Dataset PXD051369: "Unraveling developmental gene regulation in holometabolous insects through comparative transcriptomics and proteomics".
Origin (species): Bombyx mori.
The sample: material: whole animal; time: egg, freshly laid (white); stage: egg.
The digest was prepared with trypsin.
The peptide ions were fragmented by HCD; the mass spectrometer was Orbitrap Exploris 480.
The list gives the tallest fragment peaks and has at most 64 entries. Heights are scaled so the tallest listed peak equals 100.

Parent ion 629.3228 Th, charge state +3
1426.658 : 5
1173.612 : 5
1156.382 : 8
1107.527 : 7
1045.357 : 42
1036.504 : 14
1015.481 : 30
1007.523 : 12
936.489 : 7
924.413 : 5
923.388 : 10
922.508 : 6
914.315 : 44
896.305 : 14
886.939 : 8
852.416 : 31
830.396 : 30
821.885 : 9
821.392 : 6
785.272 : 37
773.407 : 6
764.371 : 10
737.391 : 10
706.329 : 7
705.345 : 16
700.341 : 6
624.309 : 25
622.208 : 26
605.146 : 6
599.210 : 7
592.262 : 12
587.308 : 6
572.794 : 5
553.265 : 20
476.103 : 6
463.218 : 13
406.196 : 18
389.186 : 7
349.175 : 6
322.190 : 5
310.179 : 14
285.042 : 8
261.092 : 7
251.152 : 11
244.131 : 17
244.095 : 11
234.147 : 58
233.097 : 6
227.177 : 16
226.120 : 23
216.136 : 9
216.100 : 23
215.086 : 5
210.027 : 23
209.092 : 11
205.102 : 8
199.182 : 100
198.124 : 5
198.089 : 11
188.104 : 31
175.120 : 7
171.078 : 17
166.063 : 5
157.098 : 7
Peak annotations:
a2 199.182
y2-H2O 216.136
b2 227.177
y2 234.147
y3 349.175
y4 406.196
y5 553.265
y6 624.309
y12-NH3 2+ 700.341
y7 737.391
y13-NH3 2+ 764.371
y14-H2O 2+ 821.392
y14-NH3 2+ 821.885
y14 2+ 830.396
y15 2+ 886.939
Putative peptide: LIDQQNHNK[Carboxymethyl]IAFGDSK [0.70] / something else [0.30]